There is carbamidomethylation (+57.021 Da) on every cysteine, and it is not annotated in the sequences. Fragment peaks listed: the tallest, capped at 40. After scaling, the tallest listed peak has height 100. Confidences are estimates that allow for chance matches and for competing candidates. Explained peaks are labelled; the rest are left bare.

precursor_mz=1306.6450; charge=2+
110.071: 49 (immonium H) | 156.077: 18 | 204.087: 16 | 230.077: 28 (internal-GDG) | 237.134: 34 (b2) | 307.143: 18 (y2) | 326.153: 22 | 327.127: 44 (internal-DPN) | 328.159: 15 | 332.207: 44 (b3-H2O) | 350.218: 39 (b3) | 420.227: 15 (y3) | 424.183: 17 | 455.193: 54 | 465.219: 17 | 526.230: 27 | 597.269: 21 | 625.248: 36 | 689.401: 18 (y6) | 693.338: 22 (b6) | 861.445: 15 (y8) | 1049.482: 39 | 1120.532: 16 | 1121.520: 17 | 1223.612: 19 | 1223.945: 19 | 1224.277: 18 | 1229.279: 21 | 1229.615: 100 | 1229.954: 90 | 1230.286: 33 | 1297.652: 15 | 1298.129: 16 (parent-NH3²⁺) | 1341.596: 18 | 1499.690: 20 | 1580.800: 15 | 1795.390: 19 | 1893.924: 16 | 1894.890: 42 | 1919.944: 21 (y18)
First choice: HVIPMDPNTNDLFSAVGDGIVLCK, 0.90
PTMs: only the fixed ones | Molecular formula: C114H182N30O36S2 | Theoretical neutral mass: 2611.2774 Da | Intensity explained: 32% | Bond coverage: 7 of 23 | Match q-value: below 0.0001 | From protein: Lymphocyte cytosolic protein 1 (LCP1, A0A3Q1LSN0) | Position in protein: 142-165 | Species: Bos taurus | Order taken from the database: H1-V2, P4-D6, P7-V16, G17-D18, G19-V21, C23-K24

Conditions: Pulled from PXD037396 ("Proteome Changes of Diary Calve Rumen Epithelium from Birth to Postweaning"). Species sampled: Bos taurus. Sample details: strain: Holstein; material: rumen epithelium. Digestion of the proteins employed trypsin. MS2 spectra: HCD, acquired on Q Exactive HF.